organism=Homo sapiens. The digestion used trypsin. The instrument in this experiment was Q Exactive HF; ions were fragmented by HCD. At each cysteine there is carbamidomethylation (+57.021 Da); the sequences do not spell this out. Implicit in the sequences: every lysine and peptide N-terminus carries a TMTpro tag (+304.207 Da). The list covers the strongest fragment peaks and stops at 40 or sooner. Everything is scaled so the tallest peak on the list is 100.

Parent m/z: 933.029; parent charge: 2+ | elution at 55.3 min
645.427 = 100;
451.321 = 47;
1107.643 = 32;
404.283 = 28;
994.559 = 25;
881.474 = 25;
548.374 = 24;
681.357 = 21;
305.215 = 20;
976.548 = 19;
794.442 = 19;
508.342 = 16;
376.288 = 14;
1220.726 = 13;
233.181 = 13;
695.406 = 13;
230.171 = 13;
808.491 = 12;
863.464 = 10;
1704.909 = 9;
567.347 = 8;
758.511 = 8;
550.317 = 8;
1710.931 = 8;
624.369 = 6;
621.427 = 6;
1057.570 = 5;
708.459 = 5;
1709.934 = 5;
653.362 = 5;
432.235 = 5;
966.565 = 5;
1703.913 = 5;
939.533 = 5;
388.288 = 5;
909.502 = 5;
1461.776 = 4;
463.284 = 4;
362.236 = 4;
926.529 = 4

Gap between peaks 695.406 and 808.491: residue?
Measured gap 113.085 versus residue mass 113.084: a match to leucine or isoleucine (L/I).

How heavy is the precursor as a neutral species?
Neutral mass: 1864.043 Da; formula: (m/z − 1.00728) × 2.

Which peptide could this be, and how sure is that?
VYGALMW[+31.9898]SLGK
Match probability: 90%

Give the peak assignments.
whole tag: 305.215
a1: 376.288
b1: 404.283
y1: 451.321
y2: 508.342
b2: 567.347
y3: 621.427
b3: 624.369
b4: 695.406
y4: 708.459
b5: 808.491
y5-NH3: 909.502
y5: 926.529
b6: 939.533
y6: 1057.570
y10: 1461.776